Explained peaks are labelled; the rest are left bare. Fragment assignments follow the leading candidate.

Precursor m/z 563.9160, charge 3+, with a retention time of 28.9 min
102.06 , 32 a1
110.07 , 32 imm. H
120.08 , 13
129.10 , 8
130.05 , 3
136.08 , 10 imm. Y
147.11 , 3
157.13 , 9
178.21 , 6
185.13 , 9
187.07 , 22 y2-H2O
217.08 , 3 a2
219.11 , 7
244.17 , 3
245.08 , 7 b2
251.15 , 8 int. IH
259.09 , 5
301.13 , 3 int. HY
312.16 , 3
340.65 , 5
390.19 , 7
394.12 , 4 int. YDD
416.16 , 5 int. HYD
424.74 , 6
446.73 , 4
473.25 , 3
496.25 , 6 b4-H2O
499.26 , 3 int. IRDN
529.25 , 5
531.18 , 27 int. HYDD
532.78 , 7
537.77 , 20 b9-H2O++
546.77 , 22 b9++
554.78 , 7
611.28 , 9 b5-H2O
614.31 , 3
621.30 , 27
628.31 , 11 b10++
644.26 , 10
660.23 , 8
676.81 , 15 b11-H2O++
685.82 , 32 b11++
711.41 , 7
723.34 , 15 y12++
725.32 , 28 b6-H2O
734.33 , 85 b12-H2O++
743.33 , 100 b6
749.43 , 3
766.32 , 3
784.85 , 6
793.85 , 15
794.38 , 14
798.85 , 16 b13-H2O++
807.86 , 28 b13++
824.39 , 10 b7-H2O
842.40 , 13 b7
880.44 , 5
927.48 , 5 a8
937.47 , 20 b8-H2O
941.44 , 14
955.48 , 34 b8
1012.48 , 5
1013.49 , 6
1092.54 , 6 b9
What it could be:
1) EDIRDNVIHYDDEG - high
Molecular formula: C70H104N20O29 | Precursor error: -1.0 ppm | Matched intensity: 73% | Cleavages seen: 8 of 13 | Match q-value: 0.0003 | Neutral mass: 1688.726 Da | Termini: one end was not made by the enzyme | Stretches of unproven order: E1-D2, I3-N6, D12-E13

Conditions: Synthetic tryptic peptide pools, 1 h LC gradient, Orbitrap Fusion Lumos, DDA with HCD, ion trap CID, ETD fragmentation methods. The sample: run type: standard; material: synthetic tryptic peptide pool. Fragmentation mode: HCD. These are synthetic peptides, not a digest.